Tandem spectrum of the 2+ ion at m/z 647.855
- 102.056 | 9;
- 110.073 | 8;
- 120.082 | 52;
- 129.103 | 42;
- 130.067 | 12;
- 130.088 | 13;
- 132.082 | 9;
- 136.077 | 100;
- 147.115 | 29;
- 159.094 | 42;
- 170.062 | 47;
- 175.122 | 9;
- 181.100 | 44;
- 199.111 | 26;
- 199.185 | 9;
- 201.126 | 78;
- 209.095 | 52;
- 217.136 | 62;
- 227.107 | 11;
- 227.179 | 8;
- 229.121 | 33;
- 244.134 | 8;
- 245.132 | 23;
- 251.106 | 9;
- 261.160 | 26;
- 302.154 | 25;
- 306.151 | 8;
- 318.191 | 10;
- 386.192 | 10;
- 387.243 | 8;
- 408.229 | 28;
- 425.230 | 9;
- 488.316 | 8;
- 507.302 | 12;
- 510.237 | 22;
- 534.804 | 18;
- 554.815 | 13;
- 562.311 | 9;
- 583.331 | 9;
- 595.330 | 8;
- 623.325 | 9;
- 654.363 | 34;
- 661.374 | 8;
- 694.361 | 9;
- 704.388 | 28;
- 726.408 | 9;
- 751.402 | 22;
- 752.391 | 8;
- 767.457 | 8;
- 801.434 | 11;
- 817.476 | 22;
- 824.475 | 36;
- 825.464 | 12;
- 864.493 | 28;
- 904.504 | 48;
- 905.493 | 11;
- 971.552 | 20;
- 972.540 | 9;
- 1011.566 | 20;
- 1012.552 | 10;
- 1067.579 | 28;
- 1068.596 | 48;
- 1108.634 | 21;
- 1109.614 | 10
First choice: EPPFGIFVFNK
Conf.: very strong, 99%
Other contenders: none in contention
Modifications: none | Calculated mass: 1293.6758 Da | Explained intensity: 39% | Backbone bonds with an ion: 10 of 10 | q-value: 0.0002 | Source protein: Desmoglein-2 (DSG2, Q14126) | Peptide ends: one end was not made by the enzyme | Stretches of unproven order: none
Assigned peaks:
- 209.095: b2-H2O
- 120.082: F immonium
- 1068.596: y9
- 129.103: y1-H2O
- 824.475: y7
- 654.363: y5
- 147.115: y1
- 408.229: y3
- 199.111: a2
- 261.160: y2
- 302.154: int. PFG
- 510.237: b5-H2O
- 971.552: y8
- 534.804: y9²⁺
- 130.088: y1-NH3
- 507.302: y4
- 227.107: b2
- 623.325: b6-H2O
- 562.311: int. PFGIF
- 583.331: y10²⁺
- 102.056: a1
- 244.134: y2-NH3
- 306.151: b3-H2O
- 767.457: y6

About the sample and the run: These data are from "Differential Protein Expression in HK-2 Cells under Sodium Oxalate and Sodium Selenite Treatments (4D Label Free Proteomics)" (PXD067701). Organism of origin: Homo sapiens. Recorded for this sample: strain: HK-2; material: cells. Enzyme used for proteolysis: trypsin. Instrument and fragmentation method: Q Exactive, HCD.